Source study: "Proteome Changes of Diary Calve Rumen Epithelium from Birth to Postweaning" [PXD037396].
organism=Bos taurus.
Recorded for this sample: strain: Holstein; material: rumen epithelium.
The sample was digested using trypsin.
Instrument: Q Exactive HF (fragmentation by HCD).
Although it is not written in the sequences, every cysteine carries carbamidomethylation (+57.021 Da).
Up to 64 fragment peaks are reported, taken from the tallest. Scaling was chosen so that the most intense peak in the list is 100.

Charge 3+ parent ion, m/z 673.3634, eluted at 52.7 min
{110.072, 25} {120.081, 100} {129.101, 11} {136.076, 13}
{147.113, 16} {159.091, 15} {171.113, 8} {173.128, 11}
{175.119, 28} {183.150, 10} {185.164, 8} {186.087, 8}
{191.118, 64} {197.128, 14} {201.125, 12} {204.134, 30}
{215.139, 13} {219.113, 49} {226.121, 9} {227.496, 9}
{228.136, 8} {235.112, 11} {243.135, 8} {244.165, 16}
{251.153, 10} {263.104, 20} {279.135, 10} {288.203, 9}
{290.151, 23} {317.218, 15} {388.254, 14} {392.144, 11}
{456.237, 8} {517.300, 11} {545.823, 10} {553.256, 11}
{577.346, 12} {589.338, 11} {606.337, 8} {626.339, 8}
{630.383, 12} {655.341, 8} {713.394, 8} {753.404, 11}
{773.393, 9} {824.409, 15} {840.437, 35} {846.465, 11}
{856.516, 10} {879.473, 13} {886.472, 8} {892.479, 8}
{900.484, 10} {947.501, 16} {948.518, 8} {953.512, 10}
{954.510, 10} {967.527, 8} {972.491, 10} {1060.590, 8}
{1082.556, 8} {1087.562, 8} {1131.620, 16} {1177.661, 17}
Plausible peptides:
#1 FAAVGFHR[Deamidated]ALTSELEALGK, 90%
Chemical formula: C92H144N24O27; Precursor mass error: +2.5 ppm; Bonds covered: 13 of 18; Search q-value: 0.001; Taxon: Bos taurus; Residues whose order the peaks leave open: F1-A2, V4-F6, H7-R8, S12-E13
Fragment matches: 110.072 = H immonium | 120.081 = F immonium | 129.101 = y1-H2O | 147.113 = y1 | 171.113 = int(AV) | 191.118 = a2 | 197.128 = int(LT-H2O) | 204.134 = y2 | 215.139 = int(LT) | 219.113 = b2 | 228.136 = int(AVG) | 243.135 = int(EL) | 290.151 = b3 | 317.218 = y3 | 388.254 = y4 | 517.300 = y5 | 630.383 = y6 | 713.394 = y13(2+) | 846.465 = y8 | 900.484 = y17(2+) | 947.501 = y9 | 1060.590 = y10 | 1131.620 = y11